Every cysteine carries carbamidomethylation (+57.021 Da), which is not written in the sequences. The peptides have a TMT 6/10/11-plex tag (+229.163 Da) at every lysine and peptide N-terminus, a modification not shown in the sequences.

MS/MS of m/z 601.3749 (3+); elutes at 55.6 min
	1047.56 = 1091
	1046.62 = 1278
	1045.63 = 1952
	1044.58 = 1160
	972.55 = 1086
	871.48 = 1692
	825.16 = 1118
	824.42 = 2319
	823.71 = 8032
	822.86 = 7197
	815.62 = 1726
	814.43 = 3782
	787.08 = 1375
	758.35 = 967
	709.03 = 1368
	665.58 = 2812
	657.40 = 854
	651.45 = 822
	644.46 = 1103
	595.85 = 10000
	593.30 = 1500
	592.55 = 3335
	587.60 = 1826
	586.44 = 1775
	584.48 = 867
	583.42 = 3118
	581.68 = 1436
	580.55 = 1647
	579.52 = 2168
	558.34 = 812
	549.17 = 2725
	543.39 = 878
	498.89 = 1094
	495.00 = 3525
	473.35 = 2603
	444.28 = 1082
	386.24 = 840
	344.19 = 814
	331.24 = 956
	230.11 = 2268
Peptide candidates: {"REAVEASKPK": "secure"}
Modifications: only the fixed ones; Formula: C71[13C]12H143N18[15N]3O22; Calculated monoisotopic mass: 1801.1030 Da; Precursor error: -0.1 ppm; Bonds covered: 6 of 9; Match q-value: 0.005; Residues the ladder does not order: V4-E5, A6-S7, P9-K10
Annotation:
	1047.56 = 1091 "?"
	1046.62 = 1278 "?"
	1045.63 = 1952 "?"
	1044.58 = 1160 "?"
	972.55 = 1086 "b_7"
	871.48 = 1692 "?"
	825.16 = 1118 "?"
	824.42 = 2319 "?"
	823.71 = 8032 "?"
	822.86 = 7197 "?"
	815.62 = 1726 "b_5 isotope"
	814.43 = 3782 "b_5"
	787.08 = 1375 "?"
	758.35 = 967 "?"
	709.03 = 1368 "y_9++"
	665.58 = 2812 "b_8++"
	657.40 = 854 "?"
	651.45 = 822 "?"
	644.46 = 1103 "y_8++"
	595.85 = 10000 "?"
	593.30 = 1500 "?"
	592.55 = 3335 "?"
	587.60 = 1826 "?"
	586.44 = 1775 "b_3"
	584.48 = 867 "?"
	583.42 = 3118 "?"
	581.68 = 1436 "?"
	580.55 = 1647 "?"
	579.52 = 2168 "?"
	558.34 = 812 "a_3"
	549.17 = 2725 "?"
	543.39 = 878 "?"
	498.89 = 1094 "?"
	495.00 = 3525 "y_5++"
	473.35 = 2603 "y_2"
	444.28 = 1082 "b_8+++"
	386.24 = 840 "b_1"
	344.19 = 814 "?"
	331.24 = 956 "?"
	230.11 = 2268 "?"

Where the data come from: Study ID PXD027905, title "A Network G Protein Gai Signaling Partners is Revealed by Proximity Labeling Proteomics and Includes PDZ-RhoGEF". The sample was obtained from Homo sapiens. enzyme=trypsin. Setup: Orbitrap Fusion, CID. Fragment tolerance: 0.5 m/z.